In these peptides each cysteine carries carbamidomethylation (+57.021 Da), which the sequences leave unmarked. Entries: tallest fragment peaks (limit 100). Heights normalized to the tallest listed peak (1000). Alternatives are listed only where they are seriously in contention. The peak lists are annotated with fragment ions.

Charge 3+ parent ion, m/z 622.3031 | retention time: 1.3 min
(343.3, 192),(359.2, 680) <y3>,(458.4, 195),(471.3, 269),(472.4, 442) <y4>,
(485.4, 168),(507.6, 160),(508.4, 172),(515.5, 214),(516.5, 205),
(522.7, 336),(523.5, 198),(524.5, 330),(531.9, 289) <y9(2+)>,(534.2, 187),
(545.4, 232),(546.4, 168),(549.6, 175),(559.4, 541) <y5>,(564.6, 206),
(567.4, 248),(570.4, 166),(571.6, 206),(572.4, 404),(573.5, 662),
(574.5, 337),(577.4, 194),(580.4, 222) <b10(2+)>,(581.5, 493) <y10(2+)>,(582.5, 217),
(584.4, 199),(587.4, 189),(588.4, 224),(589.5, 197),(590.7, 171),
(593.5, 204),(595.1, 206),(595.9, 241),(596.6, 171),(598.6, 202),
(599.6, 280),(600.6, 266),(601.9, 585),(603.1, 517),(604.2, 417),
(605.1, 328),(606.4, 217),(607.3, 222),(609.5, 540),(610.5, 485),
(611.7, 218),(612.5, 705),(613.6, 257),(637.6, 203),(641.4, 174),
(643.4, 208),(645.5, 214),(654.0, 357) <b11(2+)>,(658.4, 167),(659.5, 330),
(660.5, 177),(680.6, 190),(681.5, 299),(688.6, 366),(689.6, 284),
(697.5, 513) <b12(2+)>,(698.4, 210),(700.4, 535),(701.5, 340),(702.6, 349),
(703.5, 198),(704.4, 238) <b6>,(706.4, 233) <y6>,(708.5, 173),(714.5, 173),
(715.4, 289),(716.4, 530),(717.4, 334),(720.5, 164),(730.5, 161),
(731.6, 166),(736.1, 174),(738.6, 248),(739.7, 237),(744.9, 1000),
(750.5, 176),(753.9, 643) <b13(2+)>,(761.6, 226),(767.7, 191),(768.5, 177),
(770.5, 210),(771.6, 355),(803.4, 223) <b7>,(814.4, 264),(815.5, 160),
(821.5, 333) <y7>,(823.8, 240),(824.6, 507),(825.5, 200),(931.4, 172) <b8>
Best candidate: AWQCGTVQLDFSLPSR
Reliability: very high, 99%
Modifications: only the fixed ones
Elemental formula: C82H125N23O25S
Precursor error: -3.4 ppm
Backbone bonds with an ion: 8 of 15
Residues the ladder does not order: A1-T6, P14-R16

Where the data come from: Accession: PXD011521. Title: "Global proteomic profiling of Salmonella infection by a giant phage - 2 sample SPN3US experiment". Cleaved with trypsin. Spectrometer: LTQ Orbitrap Velos. Fragment tolerance: 0.5 m/z.